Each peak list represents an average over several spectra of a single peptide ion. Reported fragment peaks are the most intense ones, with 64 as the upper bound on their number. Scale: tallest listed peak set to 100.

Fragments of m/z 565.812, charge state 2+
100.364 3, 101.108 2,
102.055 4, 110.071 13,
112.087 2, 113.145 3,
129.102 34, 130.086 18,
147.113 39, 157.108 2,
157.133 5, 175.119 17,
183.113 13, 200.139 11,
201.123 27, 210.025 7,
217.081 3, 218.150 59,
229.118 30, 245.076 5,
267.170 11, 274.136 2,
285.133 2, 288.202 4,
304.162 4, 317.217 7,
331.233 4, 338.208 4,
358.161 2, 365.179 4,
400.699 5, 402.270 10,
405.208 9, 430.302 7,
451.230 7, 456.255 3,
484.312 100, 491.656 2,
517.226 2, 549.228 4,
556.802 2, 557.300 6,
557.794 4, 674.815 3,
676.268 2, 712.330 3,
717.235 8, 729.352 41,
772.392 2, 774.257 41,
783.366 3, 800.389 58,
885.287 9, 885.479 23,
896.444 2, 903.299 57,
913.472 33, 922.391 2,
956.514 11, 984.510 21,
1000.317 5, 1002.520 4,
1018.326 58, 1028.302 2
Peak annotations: 147.113 y1 +K, 218.150 y2 +A, 331.233 y3 +I, 402.270 y4 +A, 456.255 b4, 557.300 b5 +T, 729.352 b7 +GD, 365.179 b7++, 800.389 b8 +A, 400.699 b8++, 913.472 b9 +I, 984.510 b10 +A, 129.102 y1-H2O, 130.086 y1-NH3, 200.139 y2-H2O, 201.123 y2-NH3, 712.330 b7-NH3, 783.366 b8-NH3, 896.444 b9-NH3, 772.392 a8, 885.479 a9, 956.514 a10, 556.802 parent-H2O++, 101.108 imm(K), 102.055 imm(E), 112.087 imm(R-NH3)
Top candidate: RLGETGDAIAK (0.99)
Elemental formula: C47H83N15O17; Monoisotopic mass: 1129.6091 Da; Share of listed intensity explained: 48%; From protein: Uncharacterized protein YqjD (yqjD, P64581); Position in protein: 53-63; Protein's organism: Escherichia coli; Order taken from the database: R1-E4, G6-D7

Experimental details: The specimen is from Escherichia coli. The fragmentation method was HCD.